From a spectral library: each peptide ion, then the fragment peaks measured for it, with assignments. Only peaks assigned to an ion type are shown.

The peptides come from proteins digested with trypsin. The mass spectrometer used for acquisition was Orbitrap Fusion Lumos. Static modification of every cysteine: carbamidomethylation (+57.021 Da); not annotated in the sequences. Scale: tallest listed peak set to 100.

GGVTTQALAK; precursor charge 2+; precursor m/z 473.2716
101.071	2	imm. Q
115.050	5	b2
129.102	19	y1-H2O
130.086	9	y1-NH3
147.113	18	y1
186.124	3	a3
200.139	14	y2-H2O
201.123	11	y2-NH3
214.118	15	b3
218.150	17	y2
240.134	3	int. GVT-H2O
258.146	4	int. GVT
283.139	21	int. TQA-H2O
301.151	10	int. TQA
315.166	11	b4
331.161	4	int. TTQ
331.233	10	y3
402.268	14	y4
414.236	3	int. TQAL
435.757	4	y9-H2O²⁺
464.261	3	precursor-H2O²⁺
513.301	12	y5-NH3
530.329	13	y5
631.377	46	y6
732.422	100	y7
Estimated probability: 99%

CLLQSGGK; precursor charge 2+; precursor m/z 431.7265
101.071	24	imm. Q
129.102	25	y1-H2O
130.086	9	y1-NH3
133.043	17	a1
147.113	10	y1
186.123	11	y2-H2O
204.134	47	y2
246.126	100	a2
261.155	13	y3
274.121	18	b2
348.188	42	y4
387.208	5	b3
458.235	8	y5-H2O
476.245	14	y5
571.314	5	y6-H2O
589.330	62	y6
702.410	13	y7
Estimated probability: 99%

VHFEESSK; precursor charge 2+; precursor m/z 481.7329
102.055	4	imm. E
110.071	34	imm. H
120.081	3	imm. F
129.102	17	y1-H2O
130.086	10	y1-NH3
147.113	15	y1
209.139	18	a2
216.134	4	y2-H2O
234.145	12	y2
237.134	54	b2
249.123	4	int. FE-CO
257.140	6	int. HF-CO
277.118	11	int. FE
285.134	13	int. HF
303.164	3	y3-H2O
321.177	19	y3
384.203	10	b3
406.159	7	int. FEE
450.219	13	y4
472.732	3	precursor-H2O²⁺
493.192	3	int. FEES
513.246	3	b4
543.221	5	int. HFEE
561.251	4	y5-H2O
579.263	16	y5
642.289	3	b5
708.319	6	y6-H2O
726.330	70	y6
845.377	8	y7-H2O
863.389	100	y7
Estimated probability: 99%

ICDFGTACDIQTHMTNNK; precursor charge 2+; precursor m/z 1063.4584
110.071	5	imm. H
120.081	11	imm. F
129.102	13	y1-H2O
133.043	19	imm. C(cam)
147.112	7	y1
216.097	6	int. TN
232.076	5	int. AC
235.108	14	int. DF-CO
239.114	9	int. TH
244.128	5	y2-NH3
246.127	16	a2
261.156	18	y2
263.101	9	int. DF
269.105	7	int. HM
274.121	46	b2
276.064	87	int. CD
320.125	11	int. DFG
347.101	9	int. ACD
358.171	5	y3-NH3
367.168	5	int. QTH
370.154	7	int. THM
375.198	15	y3
389.148	100	b3
423.133	31	int. CDF
458.232	6	y4-H2O
471.201	6	int. THMT
476.245	46	y4
480.154	9	int. CDFG
484.196	5	int. HMTN
590.259	7	y5-NH3
607.289	30	y5
676.275	7	b6-H2O
727.320	24	y6-NH3
744.341	51	y6
747.307	7	b7-H2O
827.371	9	y7-H2O
828.362	12	y7-NH3
845.390	46	y7
955.439	9	y8-H2O
956.431	23	y8-NH3
973.447	25	y8
1086.535	28	y9
1184.533	9	y10-NH3
1201.553	24	y10
1344.572	9	y11-NH3
1361.588	12	y11
1414.619	7	y12-H2O
1415.609	11	y12-NH3
1432.624	32	y12
1573.685	6	y14-NH3
1590.685	20	y14
Estimated probability: 99%

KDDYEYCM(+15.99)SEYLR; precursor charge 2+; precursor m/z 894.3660
101.107	6	a1
136.076	22	imm. Y
158.092	4	y1-NH3
175.119	32	y1
226.118	20	b2-H2O
227.102	9	b2-NH3
244.128	26	b2
271.175	4	y2-NH3
288.202	8	y2
341.145	14	b3-H2O
342.129	6	b3-NH3
359.156	22	b3
394.125	4	int. DDY
408.139	4	int. DYE
434.238	6	y3-NH3
451.269	18	y3
456.177	3	int. YEY
494.226	13	a4
504.208	4	b4-H2O
522.221	9	b4
580.309	8	y4
623.264	6	a5
633.249	5	b5-H2O
634.244	6	b5-NH3
651.266	13	b5
667.337	29	y5
750.378	26	y6-CH4SO
910.405	67	y7-CH4SO
974.398	22	y7
1073.468	100	y8-CH4SO
1137.469	25	y8
1202.513	66	y9-CH4SO
1266.508	15	y9
1365.578	47	y10-CH4SO
1429.563	11	y10
1480.600	41	y11-CH4SO
1544.588	4	y11
1595.626	46	b12-H2O
1659.619	4	y12
Estimated probability: 99%